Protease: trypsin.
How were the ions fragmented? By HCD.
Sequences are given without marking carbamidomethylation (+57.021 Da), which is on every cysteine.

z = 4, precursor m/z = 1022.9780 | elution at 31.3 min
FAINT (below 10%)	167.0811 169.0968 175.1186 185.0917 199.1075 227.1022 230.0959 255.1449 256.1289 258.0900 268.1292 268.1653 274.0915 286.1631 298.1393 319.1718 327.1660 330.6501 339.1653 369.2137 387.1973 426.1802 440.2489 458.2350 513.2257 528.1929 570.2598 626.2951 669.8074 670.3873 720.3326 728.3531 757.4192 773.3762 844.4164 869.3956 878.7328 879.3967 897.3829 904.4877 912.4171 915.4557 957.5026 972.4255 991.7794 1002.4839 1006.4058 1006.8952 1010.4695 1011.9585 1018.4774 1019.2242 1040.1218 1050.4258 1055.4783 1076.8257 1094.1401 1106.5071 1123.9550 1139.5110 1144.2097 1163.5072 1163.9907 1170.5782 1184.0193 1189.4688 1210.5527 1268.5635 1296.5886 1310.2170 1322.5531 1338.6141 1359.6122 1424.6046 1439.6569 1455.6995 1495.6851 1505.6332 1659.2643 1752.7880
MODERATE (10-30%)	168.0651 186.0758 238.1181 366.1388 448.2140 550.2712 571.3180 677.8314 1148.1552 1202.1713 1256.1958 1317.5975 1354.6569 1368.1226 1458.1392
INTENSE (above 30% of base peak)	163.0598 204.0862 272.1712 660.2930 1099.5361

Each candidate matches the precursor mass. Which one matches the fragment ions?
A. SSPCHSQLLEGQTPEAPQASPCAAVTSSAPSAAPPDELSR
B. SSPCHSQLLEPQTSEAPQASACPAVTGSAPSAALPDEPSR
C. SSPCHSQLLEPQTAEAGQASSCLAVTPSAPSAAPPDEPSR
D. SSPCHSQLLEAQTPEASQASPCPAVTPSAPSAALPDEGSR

D, sequence SSPCHSQLLEAQTPEASQASPCPAVTPSAPSAALPDEGSR.

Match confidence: confident
Labelled peaks: 175.1186 y1+; 238.1181 int(ASP-H2O); 256.1289 int(ASP); 268.1653 int(PAV); 298.1393 int(PEA); 319.1718 y3+; 327.1660 int(QTP); 330.6501 y6++; 369.2137 int(PAVT); 426.1802 int(PCPA); 440.2489 int(PSAAL); 448.2140 y4+; 513.2257 int(PEASQ); 550.2712 y11++; 570.2598 b10++; 626.2951 int(PCPAVT); 660.2930 y6+; 669.8074 b12++; 677.8314 y14++; 720.3326 b13++; 728.3531 y15++; 773.3762 y7+; 844.4164 y8+; 869.3956 a8+; 897.3829 b8+; 912.4171 b17++; 915.4557 y9+; 1002.4839 y10+; 1010.4695 b9+; 1011.9585 b19++; 1018.4774 precursor-H2O++++; 1055.4783 b20++; 1099.5361 y11+; 1139.5110 b10+; 1170.5782 y12+; 1184.0193 b22++; 1210.5527 b11+; 1317.5975 b25++; 1338.6141 b12+; 1354.6569 y14+; 1359.6122 b26-NH3++; 1368.1226 b26++; 1439.6569 b13+; 1455.6995 y15+; 1495.6851 b29++